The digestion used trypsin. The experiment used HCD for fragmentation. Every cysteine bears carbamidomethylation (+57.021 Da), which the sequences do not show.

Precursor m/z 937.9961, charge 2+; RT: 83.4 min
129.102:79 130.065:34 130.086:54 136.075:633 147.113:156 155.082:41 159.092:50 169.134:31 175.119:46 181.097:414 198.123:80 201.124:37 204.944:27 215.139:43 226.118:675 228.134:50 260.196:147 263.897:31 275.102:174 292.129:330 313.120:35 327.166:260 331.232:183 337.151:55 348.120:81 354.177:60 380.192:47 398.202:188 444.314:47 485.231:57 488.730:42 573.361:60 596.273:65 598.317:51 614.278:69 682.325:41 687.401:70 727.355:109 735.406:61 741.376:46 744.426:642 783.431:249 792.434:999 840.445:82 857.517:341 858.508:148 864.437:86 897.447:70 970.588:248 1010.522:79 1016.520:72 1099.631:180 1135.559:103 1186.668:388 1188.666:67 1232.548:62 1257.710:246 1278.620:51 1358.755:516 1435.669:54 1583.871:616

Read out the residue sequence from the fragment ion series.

Precursor at m/z 937.9961 and 2+, hence neutral mass 1873.978 Da.

y ions, from the C-terminus, starting at water plus a proton (19.018):
y1 147.113: +128.095 = K
y2 260.196: +113.083 = L/I
y3 331.232: +71.036 = A
y4 444.314: +113.082 = L/I
y5 573.361: +129.047 = E
y6 687.401: +114.040 = N
y7 744.426: +57.025 = G
y8 857.517: +113.091 = L/I
y9 970.588: +113.071 = L/I
y10 1099.631: +129.043 = E
y11 1186.668: +87.037 = S
y12 1257.710: +71.042 = A
y13 1358.755: +101.045 = T
y15 1583.871: +225.116 = maybe P + Q; order not shown
Subtracting the last y ion from MH+: 291.11 = maybe Q + Y; order not shown

Putting the steps together: [291.11][225.116]TASELLGNELALK. This is not a full sequence. I and L are not distinguished.

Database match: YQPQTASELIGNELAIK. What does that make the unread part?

The gap of 291.11 is YQ, calculated 291.122.
The gap of 225.116 is PQ, calculated 225.111.
Its calculated mass is 1873.979 Da, and the precursor gives 1873.978.

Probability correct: 0.99
Peak identities: 129.102 (y1-H2O) | 130.086 (y1-NH3) | 136.075 (imm Y) | 147.113 (y1) | 198.123 (int(QP-CO)) | 226.118 (int(QP)) | 260.196 (y2) | 275.102 (b2-NH3) | 292.129 (b2) | 327.166 (int(PQT)) | 331.232 (y3) | 354.177 (int(QPQ)) | 398.202 (int(PQTA)) | 444.314 (y4) | 485.231 (int(PQTAS)) | 573.361 (y5) | 614.278 (int(PQTASE)) | 687.401 (y6) | 735.406 (y14-NH3++) | 744.426 (y7) | 783.431 (y15-H2O++) | 792.434 (y15++) | 857.517 (y8) | 970.588 (y9) | 1099.631 (y10) | 1186.668 (y11) | 1257.710 (y12) | 1358.755 (y13) | 1583.871 (y15)